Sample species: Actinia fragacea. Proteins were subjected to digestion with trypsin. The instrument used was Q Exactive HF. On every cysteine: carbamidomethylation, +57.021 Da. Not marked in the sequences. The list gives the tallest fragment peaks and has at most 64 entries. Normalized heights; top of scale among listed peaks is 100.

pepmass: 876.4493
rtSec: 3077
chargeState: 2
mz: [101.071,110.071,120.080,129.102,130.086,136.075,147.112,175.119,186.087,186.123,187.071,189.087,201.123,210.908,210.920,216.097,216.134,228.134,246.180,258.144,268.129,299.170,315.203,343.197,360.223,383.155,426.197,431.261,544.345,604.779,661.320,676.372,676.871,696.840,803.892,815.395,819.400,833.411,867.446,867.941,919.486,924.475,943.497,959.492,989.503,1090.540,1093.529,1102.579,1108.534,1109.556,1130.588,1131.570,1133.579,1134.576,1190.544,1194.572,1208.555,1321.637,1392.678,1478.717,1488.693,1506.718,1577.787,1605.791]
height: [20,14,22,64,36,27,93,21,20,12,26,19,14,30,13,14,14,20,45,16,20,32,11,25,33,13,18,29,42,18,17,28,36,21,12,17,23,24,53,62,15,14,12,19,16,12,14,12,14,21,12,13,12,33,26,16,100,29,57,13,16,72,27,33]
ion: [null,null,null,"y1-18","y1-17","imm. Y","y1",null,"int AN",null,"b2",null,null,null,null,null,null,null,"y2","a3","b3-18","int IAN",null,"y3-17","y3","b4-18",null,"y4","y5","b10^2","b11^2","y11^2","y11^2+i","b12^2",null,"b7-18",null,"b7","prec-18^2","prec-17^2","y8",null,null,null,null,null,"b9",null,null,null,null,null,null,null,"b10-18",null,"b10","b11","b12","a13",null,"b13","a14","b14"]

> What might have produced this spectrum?
EGVDYIRPYN[Deamidated]IANVK
How sure: 99%

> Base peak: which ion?
The peak at m/z 1208.555 comes from b10, that is, the first 10 residues (EGVDYIRPYN), charge 1+.

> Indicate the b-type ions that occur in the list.
b2, b7, b9, b10, b11, b12, b13 and b14.

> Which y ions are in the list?
y1, y2, y3, y4, y5, y8 and y11.

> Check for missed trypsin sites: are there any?
Count: 0.